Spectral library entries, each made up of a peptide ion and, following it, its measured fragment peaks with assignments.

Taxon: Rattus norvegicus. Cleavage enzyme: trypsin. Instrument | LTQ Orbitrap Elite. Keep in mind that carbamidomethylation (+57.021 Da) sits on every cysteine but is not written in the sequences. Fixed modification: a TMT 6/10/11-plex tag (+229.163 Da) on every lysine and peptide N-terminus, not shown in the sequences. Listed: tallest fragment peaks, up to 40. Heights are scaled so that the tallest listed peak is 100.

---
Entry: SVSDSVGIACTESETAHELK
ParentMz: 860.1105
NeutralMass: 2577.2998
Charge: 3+
msms:
  110.071: 73  # imm. H
  133.043: 23  # imm. C(cam)
  175.119: 10
  176.160: 10
  209.103: 9  # internal AH
  230.170: 77  # intact tag
  232.075: 10  # internal AC
  242.113: 10
  267.108: 13  # internal HE
  300.119: 11
  315.187: 12
  317.202: 22  # b1
  376.276: 71  # y1
  378.234: 43  # y4++
  416.271: 17  # b2
  431.229: 27
  487.772: 20
  489.360: 94  # y2
  523.291: 11
  572.314: 12  # y8++
  618.331: 56  # b4
  618.402: 100  # y3
  687.354: 18  # y10++
  705.363: 57  # b5
  755.461: 77  # y4
  776.432: 15  # a6
  804.430: 51  # b6
  826.501: 39  # y5
  862.456: 50
  927.546: 34  # y6
  946.541: 18  # a8
  974.536: 64  # b8
  1045.571: 61  # b9
  1056.590: 16  # y7
  1143.622: 29  # y8
  1205.607: 17  # b10
  1272.663: 15  # y9
  1373.714: 15  # y10
  1533.745: 10  # y11
  1604.787: 10  # y12
Posterior probability: 99%